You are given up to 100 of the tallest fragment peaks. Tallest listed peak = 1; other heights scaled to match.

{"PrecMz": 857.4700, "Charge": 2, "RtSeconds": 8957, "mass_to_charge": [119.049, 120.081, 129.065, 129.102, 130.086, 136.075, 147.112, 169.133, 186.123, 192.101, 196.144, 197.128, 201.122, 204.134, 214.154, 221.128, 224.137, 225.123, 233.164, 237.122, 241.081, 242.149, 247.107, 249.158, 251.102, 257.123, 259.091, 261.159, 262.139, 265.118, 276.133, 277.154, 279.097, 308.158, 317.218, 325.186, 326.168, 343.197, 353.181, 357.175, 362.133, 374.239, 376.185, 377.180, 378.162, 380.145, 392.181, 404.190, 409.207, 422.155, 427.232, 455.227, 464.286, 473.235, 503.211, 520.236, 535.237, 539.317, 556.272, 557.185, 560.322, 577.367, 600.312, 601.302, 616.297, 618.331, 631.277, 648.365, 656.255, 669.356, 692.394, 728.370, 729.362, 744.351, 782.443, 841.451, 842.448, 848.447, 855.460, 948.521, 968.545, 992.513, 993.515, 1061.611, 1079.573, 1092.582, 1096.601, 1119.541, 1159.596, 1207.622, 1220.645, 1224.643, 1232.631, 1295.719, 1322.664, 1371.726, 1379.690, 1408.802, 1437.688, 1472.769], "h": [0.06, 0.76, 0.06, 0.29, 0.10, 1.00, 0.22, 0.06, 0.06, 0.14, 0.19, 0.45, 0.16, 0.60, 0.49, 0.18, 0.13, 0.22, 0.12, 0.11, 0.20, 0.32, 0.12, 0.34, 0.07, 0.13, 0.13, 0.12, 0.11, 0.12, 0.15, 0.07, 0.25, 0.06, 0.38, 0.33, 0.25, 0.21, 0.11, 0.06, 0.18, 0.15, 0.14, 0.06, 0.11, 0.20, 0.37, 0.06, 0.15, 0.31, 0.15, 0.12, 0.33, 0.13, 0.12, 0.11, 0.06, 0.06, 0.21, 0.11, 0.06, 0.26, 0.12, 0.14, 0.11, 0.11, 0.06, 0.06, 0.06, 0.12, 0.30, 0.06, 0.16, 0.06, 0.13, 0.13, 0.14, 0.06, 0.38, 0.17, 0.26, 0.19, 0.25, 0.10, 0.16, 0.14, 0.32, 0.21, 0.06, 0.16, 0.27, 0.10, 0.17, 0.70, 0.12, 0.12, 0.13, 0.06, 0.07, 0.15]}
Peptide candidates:
1. QLTFQQLYDLFIGK (90%)
Mass error: +6.8 ppm
Explained intensity: 61%
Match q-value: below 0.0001
Peak annotations: 147.112 is y1, 204.134 is y2, 317.218 is y3, 464.286 is y4, 577.367 is y5, 692.394 is y6, 855.460 is y7, 968.545 is y8, 1096.601 is y9, 1371.726 is y11, 1472.769 is y12, 242.149 is b2, 343.197 is b3, 129.102 is y1-18, 130.086 is y1-17, 186.123 is y2-18, 1079.573 is y9-17, 1207.622 is y10-17, 224.137 is b2-18, 225.123 is b2-17, 325.186 is b3-18, 326.168 is b3-17, 473.235 is b4-17, 600.312 is b5-18, 601.302 is b5-17, 728.370 is b6-18, 729.362 is b6-17, 841.451 is b7-18, 842.448 is b7-17, 1119.541 is b9-18, 1232.631 is b10-18, 1379.690 is b11-18, 214.154 is a2, 848.447 is precursor-18^2, 233.164 is int(LF-28), 249.158 is int(LY-28), 251.102 is int(YD-28), 257.123 is int(QQ), 261.159 is int(LF), 276.133 is int(FQ), 277.154 is int(LY), 279.097 is int(YD), 376.185 is int(DLF), 377.180 is int(TFQ), 392.181 is int(LYD), 404.190 is int(FQQ), 520.236 is int(QLYD), 120.081 is imm F, 136.075 is imm Y

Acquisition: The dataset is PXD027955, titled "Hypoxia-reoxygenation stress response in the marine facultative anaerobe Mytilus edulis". Organism: Mytilus edulis. Experimental condition: material: digestive gland mitochondria; extract: phosphoprotein enrichment; treatment: hypoxia-reoxygenation (10 min anoxia, 15 min reoxygenation). Protease used: trypsin. MS instrument: Q Exactive.